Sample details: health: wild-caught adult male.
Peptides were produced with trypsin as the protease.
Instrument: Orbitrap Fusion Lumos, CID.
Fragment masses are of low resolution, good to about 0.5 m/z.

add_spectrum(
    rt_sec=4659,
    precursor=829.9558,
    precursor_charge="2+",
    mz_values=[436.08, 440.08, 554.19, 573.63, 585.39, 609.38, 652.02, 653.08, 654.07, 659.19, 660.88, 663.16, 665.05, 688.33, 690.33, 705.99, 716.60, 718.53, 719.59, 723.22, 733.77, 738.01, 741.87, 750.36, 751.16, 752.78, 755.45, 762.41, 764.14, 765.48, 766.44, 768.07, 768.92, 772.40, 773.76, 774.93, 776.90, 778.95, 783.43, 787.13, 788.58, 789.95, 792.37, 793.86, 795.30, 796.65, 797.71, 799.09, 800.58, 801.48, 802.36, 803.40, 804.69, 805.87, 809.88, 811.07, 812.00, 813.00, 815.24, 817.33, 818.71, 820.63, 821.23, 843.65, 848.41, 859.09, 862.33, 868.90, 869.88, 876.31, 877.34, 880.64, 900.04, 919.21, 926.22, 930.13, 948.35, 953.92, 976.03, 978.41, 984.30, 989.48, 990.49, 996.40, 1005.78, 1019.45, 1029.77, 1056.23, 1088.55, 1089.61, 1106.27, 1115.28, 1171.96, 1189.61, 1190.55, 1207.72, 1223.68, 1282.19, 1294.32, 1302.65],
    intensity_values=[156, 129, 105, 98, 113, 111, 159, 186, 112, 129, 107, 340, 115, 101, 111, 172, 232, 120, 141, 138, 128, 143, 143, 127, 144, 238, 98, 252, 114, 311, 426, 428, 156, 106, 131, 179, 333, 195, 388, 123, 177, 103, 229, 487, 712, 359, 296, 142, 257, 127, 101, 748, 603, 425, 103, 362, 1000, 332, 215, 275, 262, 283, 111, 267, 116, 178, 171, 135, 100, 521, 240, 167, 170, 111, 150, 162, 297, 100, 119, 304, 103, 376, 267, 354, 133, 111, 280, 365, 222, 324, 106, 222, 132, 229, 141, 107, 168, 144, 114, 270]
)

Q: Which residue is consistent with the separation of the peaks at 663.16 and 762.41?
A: The gap equals 99.25 and corresponds to valine (V), which has a residue mass of 99.07.

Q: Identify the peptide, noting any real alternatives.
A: INELTVINVNLSSSR
Probability: 99%
Close rivals: nothing close

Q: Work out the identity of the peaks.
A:
- 436.08: y4
- 554.19: b5-17
- 663.16: y6
- 762.41: y7
- 783.43: b7
- 876.31: y8
- 877.34: y8 13C
- 978.41: b9-18
- 989.48: y9
- 990.49: y9 13C
- 996.40: b9
- 1088.55: y10
- 1189.61: y11
- 1190.55: y11 13C
- 1223.68: b11
- 1302.65: y12

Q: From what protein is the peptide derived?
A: Myosin tail domain-containing protein (PIBRA_LOCUS14092, A0A9P0XKM4, Pieris brassicae), residues 639 to 653 (shared; other genes: 2).

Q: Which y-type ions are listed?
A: y4, y6, y7, y8, y9, y10, y11 and y12.

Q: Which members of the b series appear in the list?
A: b7, b9 and b11.

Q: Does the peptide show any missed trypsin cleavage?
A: No missed cleavages.